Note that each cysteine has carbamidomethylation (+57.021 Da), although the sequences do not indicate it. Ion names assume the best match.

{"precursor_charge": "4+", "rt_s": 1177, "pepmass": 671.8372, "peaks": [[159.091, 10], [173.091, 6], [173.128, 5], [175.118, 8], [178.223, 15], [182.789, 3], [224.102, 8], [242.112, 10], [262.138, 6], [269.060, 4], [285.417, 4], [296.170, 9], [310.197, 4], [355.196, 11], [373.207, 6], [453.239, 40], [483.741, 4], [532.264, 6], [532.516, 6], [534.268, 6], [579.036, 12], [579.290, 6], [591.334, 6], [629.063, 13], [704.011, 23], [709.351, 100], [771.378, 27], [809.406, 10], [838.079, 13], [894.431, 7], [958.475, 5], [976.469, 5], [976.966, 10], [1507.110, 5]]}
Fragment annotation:
y1: 175.118
y4: 591.334
y4²⁺: 296.170
y13³⁺: 534.268
y18³⁺: 709.351
y19³⁺: 771.378
y21³⁺: 838.079
b2: 173.091
b4: 373.207
y8-H2O: 958.475
b3-H2O: 242.112
b4-H2O: 355.196
W immonium: 159.091
Proposed peptide: ATSLWPNKGEQDQRPAQGEPYRR [fairly high, 90%]
Modified residues: none; Chemical formula: C115H178N38O37; Theoretical neutral mass: 2683.3215 Da; Matched intensity: 53%; Backbone bonds with an ion: 6 of 22; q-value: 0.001; Protein match: Cholesterol oxidase (MSMEG_1604, A0QSU5); Position in protein: 525-547; Organism: Mycolicibacterium smegmatis; Precursor neutral mass: 2683.320 Da; Order taken from the database: A1-T2, S3-L4, P6-E10, Q11-E19, P20-R22

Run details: Species sampled: Mycolicibacterium smegmatis. FLAG pull-downs were used to find interaction partners of the essential transcription factor CarD and of ApeB in Mycobacterium smegmatis. Eluates from CarD-FLAG, ApeB-FLAG and untagged wild-type strains were analysed at exponential and stationary growth phase, one run each. Recorded for this sample: material: cells; genotype: wild type (untagged); time: stationary phase (24 h); medium: Middlebrook 7H9 with 0.2% glycerol and 0.05% Tween 80; extract: anti-FLAG immunoprecipitation eluate. Protease: trypsin. Precursors were fragmented using HCD; instrument: Orbitrap Fusion Lumos.